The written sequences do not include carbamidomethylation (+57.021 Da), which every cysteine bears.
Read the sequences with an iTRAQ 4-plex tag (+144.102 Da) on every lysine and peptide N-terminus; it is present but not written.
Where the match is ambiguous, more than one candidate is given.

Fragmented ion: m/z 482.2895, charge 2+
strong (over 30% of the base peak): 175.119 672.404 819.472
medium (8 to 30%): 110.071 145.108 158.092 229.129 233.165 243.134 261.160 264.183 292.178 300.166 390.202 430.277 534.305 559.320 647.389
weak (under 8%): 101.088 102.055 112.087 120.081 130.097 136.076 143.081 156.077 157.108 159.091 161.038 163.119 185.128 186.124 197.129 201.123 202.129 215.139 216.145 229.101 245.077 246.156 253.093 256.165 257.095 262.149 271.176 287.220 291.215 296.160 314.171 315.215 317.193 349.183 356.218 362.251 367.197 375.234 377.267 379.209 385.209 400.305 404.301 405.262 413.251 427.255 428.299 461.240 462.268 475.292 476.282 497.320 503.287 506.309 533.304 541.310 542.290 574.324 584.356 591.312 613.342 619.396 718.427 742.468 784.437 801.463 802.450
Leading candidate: FIEIAAR
Estimated probability: 99%
Could also be: none close
Mods: only the fixed ones | Calculated mass: 962.5671 Da | Precursor error: -2.8 ppm | Bond coverage: 6 of 6 | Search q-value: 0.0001 | Protein: Heterogeneous nuclear ribonucleoprotein U (Hnrnpu, Q8VEK3) | Organism: Mus musculus | Neutral mass: 962.564 Da
Matched peaks: 175.119: y1; 672.404: y6; 534.305: b3; 430.277: y4; 559.320: y5; 145.108: whole tag; 292.178: b1; 158.092: y1-17; 300.166: y3-17; 243.134: internal IE; 229.129: y2-17; 647.389: b4; 264.183: a1; 120.081: immonium F; 317.193: y3; 405.262: b2; 246.156: y2; 215.139: internal IE-28; 413.251: y4-17; 718.427: b5; 356.218: internal IEI; 506.309: a3; 314.171: internal EIA; 112.087: immonium R-17; 296.160: internal EIA-18; 541.310: y5-18; 427.255: internal IEIA; 185.128: internal IA; 385.209: internal EIAA; 256.165: internal IAA; 143.081: internal AA; 542.290: y5-17; 157.108: y1-18; 216.145: internal IE-28 isotope; 377.267: a2; 619.396: a4; 102.055: immonium E

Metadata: Sample organism: Mus musculus. Proteins were proteolysed with trypsin. Note that the instrument was Q Exactive.